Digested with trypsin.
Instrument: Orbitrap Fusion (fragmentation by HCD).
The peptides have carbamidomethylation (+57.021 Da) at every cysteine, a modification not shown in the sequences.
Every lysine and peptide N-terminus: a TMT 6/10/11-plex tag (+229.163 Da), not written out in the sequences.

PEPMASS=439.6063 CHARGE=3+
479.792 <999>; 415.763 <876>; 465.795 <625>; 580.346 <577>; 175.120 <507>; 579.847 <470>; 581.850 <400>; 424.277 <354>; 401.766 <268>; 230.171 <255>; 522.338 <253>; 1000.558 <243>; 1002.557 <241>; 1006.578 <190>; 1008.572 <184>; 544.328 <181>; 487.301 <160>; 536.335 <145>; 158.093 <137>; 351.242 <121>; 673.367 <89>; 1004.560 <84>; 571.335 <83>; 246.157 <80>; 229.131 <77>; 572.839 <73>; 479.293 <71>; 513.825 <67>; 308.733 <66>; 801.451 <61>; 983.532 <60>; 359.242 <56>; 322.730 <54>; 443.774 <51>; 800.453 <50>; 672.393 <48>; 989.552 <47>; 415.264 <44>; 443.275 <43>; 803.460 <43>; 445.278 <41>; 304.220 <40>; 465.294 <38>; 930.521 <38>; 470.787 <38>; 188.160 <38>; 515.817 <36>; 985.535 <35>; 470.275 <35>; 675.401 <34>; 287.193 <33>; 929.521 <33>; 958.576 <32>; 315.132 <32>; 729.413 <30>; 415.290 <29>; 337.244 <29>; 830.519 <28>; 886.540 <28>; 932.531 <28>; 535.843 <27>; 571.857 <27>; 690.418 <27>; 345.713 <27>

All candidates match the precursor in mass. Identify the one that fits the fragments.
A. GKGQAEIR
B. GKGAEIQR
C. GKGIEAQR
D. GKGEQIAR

Candidate D. In terms of matched b and y ions, the counts are 8 for A, 7 for B, 7 for C and 15 for D.

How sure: confident
Explained peaks:
m/z 175.120: y1
m/z 246.157: y2
m/z 359.242: y3
m/z 487.301: y4
m/z 673.367: y6
m/z 515.817: y7^2+
m/z 287.193: b1
m/z 322.730: b2^2+
m/z 351.242: b3^2+
m/z 830.519: b4
m/z 415.763: b4^2+
m/z 958.576: b5
m/z 479.792: b5^2+
m/z 536.335: b6^2+
m/z 571.857: b7^2+
m/z 158.093: y1-NH3
m/z 229.131: y2-NH3
m/z 470.275: y4-NH3
m/z 470.787: b5-H2O^2+
m/z 315.132: internal GEQ
m/z 544.328: internal KGE
m/z 672.393: internal KGEQ
m/z 230.171: tag ion